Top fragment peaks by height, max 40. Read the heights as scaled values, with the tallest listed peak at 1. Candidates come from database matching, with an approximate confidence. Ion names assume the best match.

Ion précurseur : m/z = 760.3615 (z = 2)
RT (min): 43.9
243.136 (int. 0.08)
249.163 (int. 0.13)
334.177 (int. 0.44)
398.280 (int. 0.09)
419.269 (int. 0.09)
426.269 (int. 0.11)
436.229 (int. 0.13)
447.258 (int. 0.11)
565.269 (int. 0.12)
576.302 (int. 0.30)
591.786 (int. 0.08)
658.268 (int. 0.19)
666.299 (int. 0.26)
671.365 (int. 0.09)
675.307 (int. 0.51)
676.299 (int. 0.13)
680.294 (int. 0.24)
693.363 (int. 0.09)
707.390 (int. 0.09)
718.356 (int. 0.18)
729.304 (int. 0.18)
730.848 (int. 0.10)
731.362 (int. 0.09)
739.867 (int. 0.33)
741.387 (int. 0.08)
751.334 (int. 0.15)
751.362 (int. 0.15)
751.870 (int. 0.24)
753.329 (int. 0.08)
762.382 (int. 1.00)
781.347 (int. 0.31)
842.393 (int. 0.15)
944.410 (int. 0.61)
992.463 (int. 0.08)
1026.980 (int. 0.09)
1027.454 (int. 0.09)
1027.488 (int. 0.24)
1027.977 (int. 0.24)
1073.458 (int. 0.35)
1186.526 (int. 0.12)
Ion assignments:
436.229: y3+
565.269: y4+
680.294: y5+
781.347: y6+
944.410: y7+
1073.458: y8+
1186.526: y9+
675.307: y10++
334.177: b3+
447.258: b4+
576.302: b5+
666.299: y10-H2O++
751.362: p-H2O++
751.870: p-H2O++ isotope
Likeliest peptide: AVYLQ(deam)YTDENFR [confident, 99%]
Molecular formula: C69H98N16O23 | Monoisotopic mass: 1518.6991 Da | Intensity explained: 48% | Backbone bonds with an ion: 8 of 11 | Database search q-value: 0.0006 | Protein match: ferroxidase (CP, A0A3Q1NJB1) | Protein positions: 70-81 | Species: Bos taurus

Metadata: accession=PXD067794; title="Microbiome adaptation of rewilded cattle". Material from Bos taurus was analysed. Sample conditions: material: feces; setting: rewilded free-ranging herd, forest and coastal foraging; extract: microbial cell protein, in-gel tryptic digest. Proteins were cut into peptides with trypsin. Mass spectrometer: timsTOF Pro.